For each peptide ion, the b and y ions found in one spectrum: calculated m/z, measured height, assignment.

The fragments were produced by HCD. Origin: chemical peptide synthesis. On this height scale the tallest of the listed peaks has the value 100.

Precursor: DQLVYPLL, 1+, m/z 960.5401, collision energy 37
132.102   1 <y_1>
244.093   100 <b_2>
245.186   6 <y_2>
342.239   12 <y_3>
357.177   45 <b_3>
456.245   2 <b_4>
505.302   3 <y_4>

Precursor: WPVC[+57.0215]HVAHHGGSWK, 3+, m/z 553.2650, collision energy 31
147.113   31 <y_1>
333.192   3 <y_2>
336.167   42 <y_6²⁺>
383.208   4 <b_3>
404.696   11 <y_7²⁺>
440.215   5 <y_8²⁺>
494.235   10 <b_8²⁺>
534.267   34 <y_5>
558.278   12 <y_10²⁺>
638.294   39 <y_11²⁺>
663.301   11 <b_12²⁺>
671.326   26 <y_6>
687.828   28 <y_12²⁺>
736.354   100 <y_13²⁺>
756.341   9 <b_13²⁺>
808.385   9 <y_7>
879.422   17 <y_8>
978.490   5 <y_9>
987.462   4 <b_8>
1115.549   5 <y_10>

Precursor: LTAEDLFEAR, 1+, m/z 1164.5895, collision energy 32
175.119   33 <y_1>
215.139   3 <b_2>
246.156   49 <y_2>
415.219   5 <b_4>
522.267   6 <y_4>
530.246   19 <b_5>
635.351   100 <y_5>
643.330   6 <b_6>
750.378   23 <y_6>
790.398   3 <b_7>

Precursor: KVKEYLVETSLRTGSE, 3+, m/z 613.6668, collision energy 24
148.060   71 <y_1>
228.171   4 <b_2>
235.092   16 <y_2>
375.193   8 <y_7²⁺>
381.231   25 <b_6²⁺>
393.162   12 <y_4>
425.717   27 <y_8²⁺>
430.766   53 <b_7²⁺>
490.238   12 <y_9²⁺>
495.287   44 <b_8²⁺>
539.772   11 <y_10²⁺>
545.811   28 <b_9²⁺>
549.263   34 <y_5>
589.327   12 <b_10²⁺>
596.314   9 <y_11²⁺>
645.869   7 <b_11²⁺>
648.372   5 <b_5>
662.347   45 <y_6>
723.919   23 <b_12²⁺>
749.379   67 <y_7>
761.456   36 <b_6>
802.954   9 <b_14²⁺>
806.415   5 <y_14²⁺>
846.470   17 <b_15²⁺>
850.427   100 <y_8>
855.949   9 <y_15²⁺>
860.524   29 <b_7>
979.469   66 <y_9>
989.567   11 <b_8>
1078.537   12 <y_10>

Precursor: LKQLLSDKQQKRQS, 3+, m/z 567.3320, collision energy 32
234.108   1 <y_2>
242.186   22 <b_2>
370.245   16 <b_3>
387.714   1 <y_6²⁺>
390.210   6 <y_3>
451.762   21 <y_7²⁺>
483.329   4 <b_4>
509.275   4 <y_8²⁺>
518.305   8 <y_4>
527.816   1 <b_9²⁺>
552.791   22 <y_9²⁺>
596.413   2 <b_5>
609.333   38 <y_10²⁺>
646.363   8 <y_5>
665.875   57 <y_11²⁺>
729.905   100 <y_12²⁺>
774.422   8 <y_6>
793.952   11 <y_13²⁺>
798.472   2 <b_7>
902.517   5 <y_7>
1017.544   2 <y_8>
1104.576   6 <y_9>
1217.660   3 <y_10>

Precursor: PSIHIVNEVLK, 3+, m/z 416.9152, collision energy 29
147.113   41 <y_1>
185.092   6 <b_2>
218.121   19 <b_4²⁺>
260.197   24 <y_2>
274.663   27 <b_5²⁺>
298.176   4 <b_3>
324.197   10 <b_6²⁺>
351.213   3 <y_6²⁺>
359.265   11 <y_3>
381.219   16 <b_7²⁺>
435.235   100 <b_4>
445.740   45 <b_8²⁺>
476.285   60 <y_8²⁺>
488.308   8 <y_4>
495.274   5 <b_9²⁺>
532.827   9 <y_9²⁺>
548.319   30 <b_5>
576.343   61 <y_10²⁺>
602.351   72 <y_5>
647.388   6 <b_6>
701.419   62 <y_6>
761.430   6 <b_7>
814.503   21 <y_7>
890.473   26 <b_8>
951.562   4 <y_8>
989.541   8 <b_9>

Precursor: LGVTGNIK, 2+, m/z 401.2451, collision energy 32
147.113   9 <y_1>
171.113   27 <b_2>
216.134   1 <y_4²⁺>
260.197   14 <y_2>
266.658   1 <y_5²⁺>
270.181   3 <b_3>
316.192   1 <y_6²⁺>
371.229   1 <b_4>
374.240   9 <y_3>
428.250   1 <b_5>
431.261   31 <y_4>
532.309   87 <y_5>
542.293   11 <b_6>
631.377   27 <y_6>
688.399   100 <y_7>

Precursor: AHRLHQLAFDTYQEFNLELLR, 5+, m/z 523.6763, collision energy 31
175.119   33 <y_1>
201.147   3 <y_3²⁺>
209.103   4 <b_2>
288.203   31 <y_2>
308.177   2 <b_5²⁺>
309.847   1 <b_8³⁺>
322.211   2 <y_5²⁺>
365.204   4 <b_3>
372.207   31 <b_6²⁺>
397.212   3 <b_10³⁺>
401.287   100 <y_3>
428.749   31 <b_7²⁺>
430.895   4 <b_11³⁺>
452.766   1 <y_7²⁺>
464.267   59 <b_8²⁺>
478.288   4 <b_4>
485.249   2 <b_12³⁺>
530.330   70 <y_4>
537.801   19 <b_9²⁺>
570.950   2 <b_14³⁺>
595.315   69 <b_10²⁺>
615.347   14 <b_5>
643.414   21 <y_5>
645.839   39 <b_11²⁺>
713.372   6 <y_11²⁺>
727.370   12 <b_12²⁺>
743.406   9 <b_6>
757.457   13 <y_6>
791.400   15 <b_13²⁺>
855.921   22 <b_14²⁺>
904.525   12 <y_7>
927.527   7 <b_8>
929.455   3 <b_15²⁺>
986.477   5 <b_16²⁺>
1033.568   5 <y_8>
1074.596   2 <b_9>
1189.623   2 <b_10>
1453.734   1 <b_12>

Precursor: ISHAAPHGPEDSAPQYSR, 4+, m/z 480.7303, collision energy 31
175.119   12 <y_1>
201.123   10 <b_2>
262.151   10 <y_2>
325.666   100 <y_5²⁺>
338.182   12 <b_3>
386.198   7 <b_8²⁺>
409.219   9 <b_4>
425.214   60 <y_3>
499.246   11 <b_10²⁺>
526.736   6 <y_9²⁺>
553.273   50 <y_4>
556.760   31 <b_11²⁺>
600.276   48 <b_12²⁺>
635.794   28 <b_13²⁺>
650.326   74 <y_5>
714.368   9 <b_7>

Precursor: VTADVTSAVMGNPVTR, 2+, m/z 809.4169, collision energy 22
175.119   8 <y_1>
201.123   8 <b_2>
276.167   10 <y_2>
375.235   2 <y_3>
387.187   32 <b_4>
472.288   52 <y_4>
486.256   34 <b_5>
566.793   2 <y_11²⁺>
586.331   13 <y_5>
587.304   15 <b_6>
616.327   1 <y_12²⁺>
643.352   97 <y_6>
673.840   2 <y_13²⁺>
674.336   8 <b_7>
709.359   11 <y_14²⁺>
745.373   30 <b_8>
759.883   4 <y_15²⁺>
774.393   100 <y_7>
844.441   34 <b_9>
873.461   78 <y_8>
944.498   40 <y_9>
975.482   23 <b_10>
1031.530   58 <y_10>
1032.503   91 <b_11>
1132.578   89 <y_11>
1146.546   15 <b_12>
1231.646   10 <y_12>
1243.599   1 <b_13>
1342.667   3 <b_14>
1346.673   10 <y_13>
1417.710   8 <y_14>
1443.715   1 <b_15>

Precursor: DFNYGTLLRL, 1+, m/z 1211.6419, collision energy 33
263.103   6 <b_2>
288.203   7 <y_2>
377.146   20 <b_3>
401.287   6 <y_3>
514.371   6 <y_4>
540.209   8 <b_4>
597.230   5 <b_5>
615.419   2 <y_5>
672.440   6 <y_6>
698.278   11 <b_6>
811.362   7 <b_7>
835.504   7 <y_7>
924.446   3 <b_8>
949.547   3 <y_8>
1080.547   16 <b_9>
1096.615   100 <y_9>